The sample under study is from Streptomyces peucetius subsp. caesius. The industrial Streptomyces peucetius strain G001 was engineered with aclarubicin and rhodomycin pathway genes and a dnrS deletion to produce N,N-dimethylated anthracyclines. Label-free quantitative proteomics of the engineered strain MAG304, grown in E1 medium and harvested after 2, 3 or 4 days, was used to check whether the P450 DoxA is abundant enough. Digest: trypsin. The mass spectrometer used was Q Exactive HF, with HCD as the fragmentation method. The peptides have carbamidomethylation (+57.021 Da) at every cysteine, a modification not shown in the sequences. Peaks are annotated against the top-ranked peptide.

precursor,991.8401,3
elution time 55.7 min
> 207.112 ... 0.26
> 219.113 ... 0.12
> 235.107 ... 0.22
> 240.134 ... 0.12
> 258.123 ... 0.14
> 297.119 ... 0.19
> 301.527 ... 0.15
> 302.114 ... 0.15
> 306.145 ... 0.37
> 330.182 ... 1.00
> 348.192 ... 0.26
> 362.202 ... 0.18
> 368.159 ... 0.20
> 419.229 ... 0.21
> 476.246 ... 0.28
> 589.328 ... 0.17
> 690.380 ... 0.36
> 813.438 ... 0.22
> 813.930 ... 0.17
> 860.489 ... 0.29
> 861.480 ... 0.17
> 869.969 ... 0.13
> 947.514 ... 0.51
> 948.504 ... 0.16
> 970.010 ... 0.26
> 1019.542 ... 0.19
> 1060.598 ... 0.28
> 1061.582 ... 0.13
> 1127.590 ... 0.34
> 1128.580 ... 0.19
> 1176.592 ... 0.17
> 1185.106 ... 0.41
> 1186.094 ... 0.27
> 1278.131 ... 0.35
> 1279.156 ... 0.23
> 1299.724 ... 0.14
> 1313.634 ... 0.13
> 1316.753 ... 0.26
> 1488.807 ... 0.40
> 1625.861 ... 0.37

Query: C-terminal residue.
K = lysine.

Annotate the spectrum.
mz,ion
362.202,y(3)
476.246,y(4)
589.328,y(5)
690.380,y(6)
860.489,y(8)
947.514,y(9)
1060.598,y(10)
1316.753,y(12)
1488.807,y(14)
1625.861,y(15)
813.438,y(15)^2+
869.969,y(16)^2+
970.010,y(18)^2+
1019.542,y(19)^2+
1127.590,y(21)^2+
1185.106,y(22)^2+
1278.131,y(23)^2+
1313.634,y(24)^2+
348.192,b(3)
419.229,b(4)
1299.724,y(12)-17
1176.592,y(22)-17^2+
330.182,b(3)-18
207.112,internal SF-28
219.113,internal FA
235.107,internal SF
258.123,internal AW
302.114,internal WD
306.145,internal SFA

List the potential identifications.
ISFAWDSEVAEIHGDQKLSGLTLNNTK
Posterior probability: 99%

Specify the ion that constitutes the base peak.
m/z 330.182 = b(3)-18; the first 3 residues (ISF), charge 1+ after loss of water.

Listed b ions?
b3 and b4.